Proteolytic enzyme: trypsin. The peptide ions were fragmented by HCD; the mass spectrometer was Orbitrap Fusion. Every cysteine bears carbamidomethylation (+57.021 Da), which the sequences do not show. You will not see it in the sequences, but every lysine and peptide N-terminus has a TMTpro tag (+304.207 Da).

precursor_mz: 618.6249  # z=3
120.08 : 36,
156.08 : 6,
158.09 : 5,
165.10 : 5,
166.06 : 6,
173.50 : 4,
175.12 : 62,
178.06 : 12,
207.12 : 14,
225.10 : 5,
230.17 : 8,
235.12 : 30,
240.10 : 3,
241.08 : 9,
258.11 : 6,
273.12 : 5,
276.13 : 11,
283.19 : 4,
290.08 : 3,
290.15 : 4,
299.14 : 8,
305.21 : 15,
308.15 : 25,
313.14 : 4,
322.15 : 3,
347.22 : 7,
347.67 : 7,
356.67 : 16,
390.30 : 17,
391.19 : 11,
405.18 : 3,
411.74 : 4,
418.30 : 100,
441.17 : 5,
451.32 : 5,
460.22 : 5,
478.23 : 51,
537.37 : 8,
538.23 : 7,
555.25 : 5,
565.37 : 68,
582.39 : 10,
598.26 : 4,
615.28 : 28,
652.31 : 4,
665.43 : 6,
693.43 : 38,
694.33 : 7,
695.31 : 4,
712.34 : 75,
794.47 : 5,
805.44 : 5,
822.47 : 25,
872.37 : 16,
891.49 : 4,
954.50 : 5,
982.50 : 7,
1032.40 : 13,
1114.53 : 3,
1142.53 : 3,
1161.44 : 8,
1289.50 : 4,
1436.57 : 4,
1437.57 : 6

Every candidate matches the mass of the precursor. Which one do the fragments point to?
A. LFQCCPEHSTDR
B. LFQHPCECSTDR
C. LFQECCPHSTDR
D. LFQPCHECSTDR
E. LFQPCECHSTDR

Answer: C, LFQECCPHSTDR. b and y ions matched: 12 for A, 10 for B, 19 for C, 10 for D and 12 for E.

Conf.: 0.99
Annotated peaks:
  120.08 F immonium
  158.09 y1-17
  175.12 y1
  207.12 internal PH-28
  225.10 internal HS
  235.12 internal PH
  240.10 internal QE-18
  258.11 internal QE
  273.12 y2-17
  276.13 internal FQ
  290.08 internal EC
  290.15 y2
  299.14 y5-18^2+
  305.21 tag ion
  308.15 y5^2+
  322.15 internal PHS
  347.67 y6-18^2+
  356.67 y6^2+
  390.30 a1
  391.19 y3
  405.18 internal FQE
  418.30 b1
  441.17 internal HSTD
  460.22 y4-18
  478.23 y4
  537.37 a2
  538.23 internal PHSTD
  565.37 b2
  598.26 y5-17
  615.28 y5
  665.43 a3
  693.43 b3
  694.33 y6-18
  695.31 y6-17
  712.34 y6
  794.47 a4
  805.44 b4-17
  822.47 b4
  872.37 y7
  954.50 a5
  982.50 b5
  1032.40 y8
  1114.53 a6
  1142.53 b6
  1161.44 y9
  1289.50 y10
  1436.57 y11
  1437.57 y11 13C